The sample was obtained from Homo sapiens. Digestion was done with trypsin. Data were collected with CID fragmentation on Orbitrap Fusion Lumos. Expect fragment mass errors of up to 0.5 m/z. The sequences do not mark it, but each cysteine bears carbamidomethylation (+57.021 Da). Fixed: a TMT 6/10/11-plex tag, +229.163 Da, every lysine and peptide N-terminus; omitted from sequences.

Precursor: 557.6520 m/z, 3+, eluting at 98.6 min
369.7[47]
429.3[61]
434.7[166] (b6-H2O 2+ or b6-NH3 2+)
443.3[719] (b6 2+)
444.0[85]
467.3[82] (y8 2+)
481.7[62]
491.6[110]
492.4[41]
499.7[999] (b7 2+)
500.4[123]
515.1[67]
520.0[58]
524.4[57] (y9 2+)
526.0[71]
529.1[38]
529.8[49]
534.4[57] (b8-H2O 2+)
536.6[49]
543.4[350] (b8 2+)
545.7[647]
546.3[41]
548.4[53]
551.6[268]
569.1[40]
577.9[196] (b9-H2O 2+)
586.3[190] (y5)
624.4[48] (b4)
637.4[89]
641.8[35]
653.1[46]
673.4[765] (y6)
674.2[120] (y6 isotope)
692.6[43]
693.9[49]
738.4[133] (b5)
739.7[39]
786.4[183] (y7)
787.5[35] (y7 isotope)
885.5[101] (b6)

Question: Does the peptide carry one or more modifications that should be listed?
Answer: Negative.

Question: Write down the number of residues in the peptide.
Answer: It has 13 residues.

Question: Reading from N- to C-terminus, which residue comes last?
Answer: Arginine (R)

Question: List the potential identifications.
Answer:
  SPPLNFLSSPVQR (very strong)

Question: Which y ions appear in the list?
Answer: y5, y6, y7, y8 and y9.

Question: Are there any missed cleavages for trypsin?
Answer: Missed cleavages: none.